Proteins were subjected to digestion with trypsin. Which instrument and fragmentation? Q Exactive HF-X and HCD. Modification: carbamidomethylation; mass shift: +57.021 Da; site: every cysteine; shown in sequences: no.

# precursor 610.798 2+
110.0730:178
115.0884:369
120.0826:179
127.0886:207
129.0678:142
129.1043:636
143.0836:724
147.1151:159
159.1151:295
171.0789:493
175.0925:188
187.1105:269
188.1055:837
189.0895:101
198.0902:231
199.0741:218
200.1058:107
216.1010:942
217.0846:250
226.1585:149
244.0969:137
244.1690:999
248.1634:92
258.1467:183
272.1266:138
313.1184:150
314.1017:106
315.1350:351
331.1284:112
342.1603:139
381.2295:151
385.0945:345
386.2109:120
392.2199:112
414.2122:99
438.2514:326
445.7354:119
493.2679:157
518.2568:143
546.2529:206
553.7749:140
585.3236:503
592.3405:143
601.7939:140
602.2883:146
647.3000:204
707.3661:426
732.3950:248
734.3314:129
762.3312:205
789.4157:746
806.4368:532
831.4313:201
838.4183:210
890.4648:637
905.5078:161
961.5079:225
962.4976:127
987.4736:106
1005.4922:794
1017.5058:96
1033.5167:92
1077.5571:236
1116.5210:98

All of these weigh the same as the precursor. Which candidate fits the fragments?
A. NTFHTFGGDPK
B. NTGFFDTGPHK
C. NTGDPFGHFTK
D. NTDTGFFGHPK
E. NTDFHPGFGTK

Option: D; peptide: NTDTGFFGHPK. For the b and y ions, the match counts are 5 for A, 6 for B, 5 for C, 13 for D and 8 for E.

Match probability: 99%
Fragment assignments:
m/z 110.0730: immonium H
m/z 120.0826: immonium F
m/z 129.1043: y1-H2O
m/z 147.1151: y1
m/z 188.1055: a2
m/z 189.0895: int(TD-CO)
m/z 198.0902: b2-H2O
m/z 199.0741: b2-NH3
m/z 216.1010: b2
m/z 217.0846: int(TD)
m/z 226.1585: y2-H2O
m/z 244.1690: y2
m/z 313.1184: b3-H2O
m/z 314.1017: b3-NH3
m/z 331.1284: b3
m/z 342.1603: int(FGH)
m/z 381.2295: y3
m/z 438.2514: y4
m/z 445.7354: y8²⁺
m/z 553.7749: y10²⁺
m/z 585.3236: y5
m/z 601.7939: precursor-H2O²⁺
m/z 602.2883: precursor-NH3²⁺
m/z 732.3950: y6
m/z 789.4157: y7
m/z 890.4648: y8
m/z 987.4736: y9-H2O
m/z 1005.4922: y9